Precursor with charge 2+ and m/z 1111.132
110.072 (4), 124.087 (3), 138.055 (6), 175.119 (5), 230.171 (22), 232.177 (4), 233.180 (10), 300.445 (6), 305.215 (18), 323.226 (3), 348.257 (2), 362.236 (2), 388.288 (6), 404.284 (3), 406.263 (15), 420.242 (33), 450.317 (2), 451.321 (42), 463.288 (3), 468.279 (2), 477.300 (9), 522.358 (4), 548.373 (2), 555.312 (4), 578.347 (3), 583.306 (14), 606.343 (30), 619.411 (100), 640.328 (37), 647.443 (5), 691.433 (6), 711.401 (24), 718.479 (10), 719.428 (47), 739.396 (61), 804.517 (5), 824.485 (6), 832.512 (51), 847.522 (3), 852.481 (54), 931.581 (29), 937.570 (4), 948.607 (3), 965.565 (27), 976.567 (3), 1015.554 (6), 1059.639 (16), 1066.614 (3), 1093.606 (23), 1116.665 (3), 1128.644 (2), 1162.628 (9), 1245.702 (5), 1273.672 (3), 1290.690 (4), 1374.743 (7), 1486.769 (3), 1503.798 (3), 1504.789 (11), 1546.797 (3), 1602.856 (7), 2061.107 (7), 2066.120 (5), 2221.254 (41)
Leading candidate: (tmtpro)-TAELLVQGEEEVPAK(tmtpro) (almost certain)
Intensity explained: 53% | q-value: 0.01 | From protein: Titin (TTN, Q8WZ42) | Position in protein: 188-202 | Taxon: Homo sapiens | Neutral mass: 2220.249 Da | Termini: one end was not made by the enzyme
Fragment matches: 305.215 tag ion | 406.263 b1 | 451.321 y1 | 477.300 b2 | 522.358 y2 | 578.347 a3 | 606.343 b3 | 619.411 y3 | 691.433 a4 | 718.479 y4 | 719.428 b4 | 804.517 a5 | 832.512 b5 | 847.522 y5 | 931.581 b6 | 976.567 y6 | 1059.639 b7 | 1116.665 b8 | 1162.628 y8 | 1245.702 b9 | 1273.672 y9-NH3 | 1290.690 y9 | 1374.743 b10 | 1486.769 b11-NH3 | 1503.798 b11 | 1602.856 b12 | 2221.254 precursor

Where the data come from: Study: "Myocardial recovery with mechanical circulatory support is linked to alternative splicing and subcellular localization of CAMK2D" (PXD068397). The sample originates from Homo sapiens. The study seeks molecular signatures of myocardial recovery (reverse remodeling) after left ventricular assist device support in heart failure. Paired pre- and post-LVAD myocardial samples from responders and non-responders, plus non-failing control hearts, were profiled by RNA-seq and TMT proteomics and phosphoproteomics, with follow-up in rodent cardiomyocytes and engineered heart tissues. Peptides were produced with trypsin as the protease. Recorded on Q Exactive HF-X. Fragment peaks have been charge-reduced to 1+ wherever their charge could be determined.